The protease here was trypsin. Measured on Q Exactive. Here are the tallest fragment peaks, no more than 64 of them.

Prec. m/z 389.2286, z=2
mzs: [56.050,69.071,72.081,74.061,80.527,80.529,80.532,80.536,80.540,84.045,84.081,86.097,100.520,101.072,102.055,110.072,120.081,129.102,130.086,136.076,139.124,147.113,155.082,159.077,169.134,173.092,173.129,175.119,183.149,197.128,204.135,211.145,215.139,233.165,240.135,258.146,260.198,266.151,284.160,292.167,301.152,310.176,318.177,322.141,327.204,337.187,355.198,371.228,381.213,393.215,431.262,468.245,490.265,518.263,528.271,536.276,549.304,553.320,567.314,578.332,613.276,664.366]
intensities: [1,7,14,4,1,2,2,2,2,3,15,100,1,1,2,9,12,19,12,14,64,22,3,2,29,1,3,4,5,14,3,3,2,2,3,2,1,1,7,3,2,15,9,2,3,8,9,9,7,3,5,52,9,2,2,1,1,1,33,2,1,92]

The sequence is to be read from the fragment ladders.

Given a precursor m/z of 389.2286 and a charge of 2+, the neutral mass equals 776.443 Da.

y series, C-terminal residue first, counted from water plus a proton (19.018):
y1 147.113: +128.095 = K
y2 310.176: +163.063 = Y
y3 381.213: +71.037 = A
y4 468.245: +87.032 = S
y5 567.314: +99.069 = V
y6 664.366: +97.052 = P
End of the y ladder to MH+: 113.08 = L/I

The match is the peptide IPVSAYK. Its calculated mass is 776.443 Da. Telling L from I takes more than these masses.

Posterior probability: 99%
Explained peaks: y1 at 147.113 | y2 at 310.176 | y3 at 381.213 | y4 at 468.245 | y5 at 567.314 | y5^2 at 284.160 | y6 at 664.366 | b2 at 211.145 | y1-H2O at 129.102 | y1-NH3 at 130.086 | y2-H2O at 292.167 | y5-H2O at 549.304 | a2 at 183.149 | int(SA) at 159.077 | int(PV-CO) at 169.134 | int(PV) at 197.128 | int(VSA-H2O) at 240.135 | int(VSA) at 258.146 | int(SAY) at 322.141 | int(PVSA) at 355.198 | int(PVSAY) at 518.263 | imm(V) at 72.081 | imm(K-NH3) at 84.081 | imm(L/I) at 86.097 | imm(Y) at 136.076